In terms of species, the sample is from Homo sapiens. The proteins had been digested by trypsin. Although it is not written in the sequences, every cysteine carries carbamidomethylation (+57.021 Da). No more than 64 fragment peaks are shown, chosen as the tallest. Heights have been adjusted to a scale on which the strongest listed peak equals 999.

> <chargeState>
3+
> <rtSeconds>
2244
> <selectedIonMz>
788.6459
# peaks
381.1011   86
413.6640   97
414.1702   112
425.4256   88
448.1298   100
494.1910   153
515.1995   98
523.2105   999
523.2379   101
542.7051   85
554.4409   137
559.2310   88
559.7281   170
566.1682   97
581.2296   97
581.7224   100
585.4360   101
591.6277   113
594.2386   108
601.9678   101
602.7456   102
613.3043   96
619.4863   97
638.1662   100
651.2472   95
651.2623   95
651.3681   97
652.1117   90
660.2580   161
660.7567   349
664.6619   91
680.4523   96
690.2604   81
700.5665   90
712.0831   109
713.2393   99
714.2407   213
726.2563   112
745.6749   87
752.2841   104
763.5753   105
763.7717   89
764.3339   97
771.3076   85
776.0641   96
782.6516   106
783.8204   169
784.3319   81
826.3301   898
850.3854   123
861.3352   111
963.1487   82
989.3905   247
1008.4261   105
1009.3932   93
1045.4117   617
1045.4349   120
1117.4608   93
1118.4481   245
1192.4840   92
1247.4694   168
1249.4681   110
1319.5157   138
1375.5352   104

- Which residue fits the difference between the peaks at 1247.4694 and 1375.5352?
  Difference 128.0658, in line with glutamine (Q) (residue mass 128.0586).

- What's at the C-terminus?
  The residue is lysine (K).

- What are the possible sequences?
  HY[+79.9663]GFQLYQSDPSGNY[+79.9663]GGWK, 0.98

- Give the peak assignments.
  - 381.10: b2
- 413.66: b6++
- 448.13: int. Y[+79.9663]GF
- 494.19: int. YQSD
- 523.21: y9++
- 559.23: b8++
- 594.24: b9-NH3++
- 602.75: b9++
- 651.25: b10-H2O++
- 660.26: b10++
- 690.26: y5
- 713.24: b5
- 782.65: precursor-H2O+++
- 826.33: b6
- 861.34: y7
- 989.39: b7
- 1045.41: y9
- 1117.46: b8
- 1247.47: y11
- 1319.52: b10
- 1375.54: y12

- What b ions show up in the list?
  b2, b5, b6, b7, b8, b9 and b10.